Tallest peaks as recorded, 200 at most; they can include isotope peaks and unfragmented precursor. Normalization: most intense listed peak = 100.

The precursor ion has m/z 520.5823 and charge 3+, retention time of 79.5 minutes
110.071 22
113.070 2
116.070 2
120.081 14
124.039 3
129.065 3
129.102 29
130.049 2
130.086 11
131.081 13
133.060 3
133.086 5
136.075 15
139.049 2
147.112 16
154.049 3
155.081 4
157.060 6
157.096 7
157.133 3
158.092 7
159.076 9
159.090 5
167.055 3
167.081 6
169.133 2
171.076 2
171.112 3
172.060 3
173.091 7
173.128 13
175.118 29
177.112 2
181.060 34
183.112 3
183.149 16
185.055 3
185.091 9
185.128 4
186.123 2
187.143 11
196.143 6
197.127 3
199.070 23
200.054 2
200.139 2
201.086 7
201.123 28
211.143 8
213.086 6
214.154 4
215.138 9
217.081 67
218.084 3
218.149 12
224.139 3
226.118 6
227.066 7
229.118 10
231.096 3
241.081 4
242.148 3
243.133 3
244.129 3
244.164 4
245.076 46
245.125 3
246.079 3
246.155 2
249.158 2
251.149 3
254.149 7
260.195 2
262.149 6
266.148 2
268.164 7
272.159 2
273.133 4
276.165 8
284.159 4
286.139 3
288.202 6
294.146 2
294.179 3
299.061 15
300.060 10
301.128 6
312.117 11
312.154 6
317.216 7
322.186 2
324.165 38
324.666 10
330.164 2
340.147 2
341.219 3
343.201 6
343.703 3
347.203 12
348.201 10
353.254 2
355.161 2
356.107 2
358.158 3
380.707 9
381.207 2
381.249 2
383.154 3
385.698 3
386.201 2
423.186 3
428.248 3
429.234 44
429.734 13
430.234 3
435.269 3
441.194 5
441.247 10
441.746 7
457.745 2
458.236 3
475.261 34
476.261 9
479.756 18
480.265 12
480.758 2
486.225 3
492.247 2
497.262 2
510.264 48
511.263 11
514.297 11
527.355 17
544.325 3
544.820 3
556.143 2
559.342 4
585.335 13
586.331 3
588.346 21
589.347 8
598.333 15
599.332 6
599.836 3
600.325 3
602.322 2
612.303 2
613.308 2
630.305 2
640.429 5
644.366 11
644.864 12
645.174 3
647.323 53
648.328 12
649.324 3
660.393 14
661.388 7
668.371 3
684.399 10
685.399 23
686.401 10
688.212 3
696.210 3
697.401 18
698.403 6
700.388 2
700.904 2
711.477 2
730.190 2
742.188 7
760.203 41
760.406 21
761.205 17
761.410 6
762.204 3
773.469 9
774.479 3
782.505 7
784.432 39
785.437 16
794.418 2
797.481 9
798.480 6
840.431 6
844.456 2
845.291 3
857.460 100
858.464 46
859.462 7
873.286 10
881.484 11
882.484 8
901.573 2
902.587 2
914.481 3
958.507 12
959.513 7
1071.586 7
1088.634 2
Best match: DEEDLTPLHYTAR 99%
Mods: none; Theoretical neutral mass: 1558.7264 Da; Error: -0.8 ppm; Bond coverage: 10 of 12; Measured neutral mass: 1558.725 Da
Assigned peaks: 175.118 y1, 246.155 y2, 347.203 y3, 510.264 y4, 647.323 y5, 324.165 y5^2, 760.406 y6, 380.707 y6^2, 857.460 y7, 429.234 y7^2, 958.507 y8, 479.756 y8^2, 1071.586 y9, 245.076 b2, 158.092 y1-17, 840.431 y7-17, 227.066 b2-18, 356.107 b3-18, 217.081 a2, 312.154 DLT-18 internal, 330.164 DLT internal, 340.147 EDL-18 internal, 348.201 PLH internal, 358.158 EDL internal, 511.263 PLHY internal, 110.071 immonium H, 136.075 immonium Y, 218.084 a2+i, 246.079 b2+i, 324.666 y5^2+i, 381.207 y6^2+i, 429.734 y7^2+i, 430.234 y7^2+2i, 648.328 y5+i, 761.410 y6+i, 858.464 y7+i, 859.462 y7+2i, 959.513 y8+i
Apparently also in the isolation window: QLLVAPELR (2+), giving 242.148 b2, 288.202 y2, 514.297 y4, 585.335 y5, 684.399 y6, 797.481 y7

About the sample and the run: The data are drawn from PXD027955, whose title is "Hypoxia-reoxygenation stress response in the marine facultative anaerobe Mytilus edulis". The material is from Mytilus edulis. Sample details: material: digestive gland mitochondria; extract: phosphoprotein enrichment; treatment: normoxic control. The proteins were cleaved with trypsin. The data come from Q Exactive.